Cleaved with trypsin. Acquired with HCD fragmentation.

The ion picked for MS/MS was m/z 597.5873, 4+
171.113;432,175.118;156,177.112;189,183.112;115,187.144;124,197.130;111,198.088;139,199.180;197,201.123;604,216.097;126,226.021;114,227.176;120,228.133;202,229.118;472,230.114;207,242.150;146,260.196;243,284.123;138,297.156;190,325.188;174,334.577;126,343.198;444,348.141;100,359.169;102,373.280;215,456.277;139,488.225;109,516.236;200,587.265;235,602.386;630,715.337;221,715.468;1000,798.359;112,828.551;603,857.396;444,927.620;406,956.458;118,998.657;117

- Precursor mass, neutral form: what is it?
  2386.320 Da, the result of (m/z minus 1.00728) times 4.

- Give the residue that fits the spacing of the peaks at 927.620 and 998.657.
  The distance between the peaks is 71.037, which fits the residue mass of alanine (A), 71.037.

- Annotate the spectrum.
  internal AV 171.113
y3^2+ 187.144
internal QS-H2O 198.088
internal LL-CO 199.180
a2 201.123
internal QS 216.097
internal LL 227.176
internal VQ 228.133
b2 229.118
internal TQ 230.114
internal QL 242.150
y2 260.196
internal LTQ-H2O 325.188
internal LTQ 343.198
y3 373.280
internal LLTQ 456.277
b6 587.265
y5 602.386
y6 715.468
y7 828.551
b9 857.396
y8 927.620
b10 956.458
y9 998.657

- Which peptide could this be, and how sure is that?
  VETDAAQAAVQSAFAVLLTQLIK (prob. 99%)

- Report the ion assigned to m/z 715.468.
  The annotation at m/z 715.468 is y6, which stands for the last 6 residues (LTQLIK), charge 1+.